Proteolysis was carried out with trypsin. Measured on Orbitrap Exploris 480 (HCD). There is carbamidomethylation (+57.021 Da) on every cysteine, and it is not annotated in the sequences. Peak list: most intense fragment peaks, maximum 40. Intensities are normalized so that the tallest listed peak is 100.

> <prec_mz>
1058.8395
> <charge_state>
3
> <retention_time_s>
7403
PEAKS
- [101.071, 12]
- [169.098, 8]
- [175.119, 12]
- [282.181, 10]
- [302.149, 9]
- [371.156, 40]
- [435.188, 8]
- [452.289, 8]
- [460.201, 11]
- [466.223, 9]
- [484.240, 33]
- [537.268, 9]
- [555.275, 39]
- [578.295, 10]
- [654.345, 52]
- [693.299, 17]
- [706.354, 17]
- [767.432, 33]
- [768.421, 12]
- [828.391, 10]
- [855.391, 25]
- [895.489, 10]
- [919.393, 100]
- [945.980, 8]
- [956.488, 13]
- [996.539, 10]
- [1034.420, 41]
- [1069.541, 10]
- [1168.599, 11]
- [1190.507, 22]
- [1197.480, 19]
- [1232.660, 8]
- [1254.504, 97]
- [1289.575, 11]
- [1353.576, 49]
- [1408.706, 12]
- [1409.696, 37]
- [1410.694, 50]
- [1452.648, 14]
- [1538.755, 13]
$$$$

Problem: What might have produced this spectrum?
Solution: DSPAIAVIQTLQDNGAQVVGYDPEGM[Oxidation]ENAR
Posterior probability: 99%

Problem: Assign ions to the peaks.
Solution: y1 at 175.119, y6 at 693.299, y8 at 919.393, y8(2+) at 460.201, y9 at 1034.420, y10 at 1197.480, y11 at 1254.504, y12 at 1353.576, y13 at 1452.648, b4 at 371.156, b5 at 484.240, b6 at 555.275, b7 at 654.345, b8 at 767.432, b9 at 895.489, b10 at 996.539, y8-64 at 855.391, y11-64 at 1190.507, y12-64 at 1289.575, b6-18 at 537.268, internal-PA at 169.098, internal-PAI at 282.181, internal-VGYD at 435.188, internal-PAIAV at 452.289, Q immonium at 101.071

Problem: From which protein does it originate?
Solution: UDP-glucose 6-dehydrogenase (rkpK, Q1MD23, Rhizobium johnstonii), residues 332 to 361; number of other genes with the same peptide: 10.

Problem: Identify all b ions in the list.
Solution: b4, b5, b6, b7, b8, b9 and b10.

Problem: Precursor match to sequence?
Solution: The expected m/z is 1058.8385, making the error +1.0 ppm.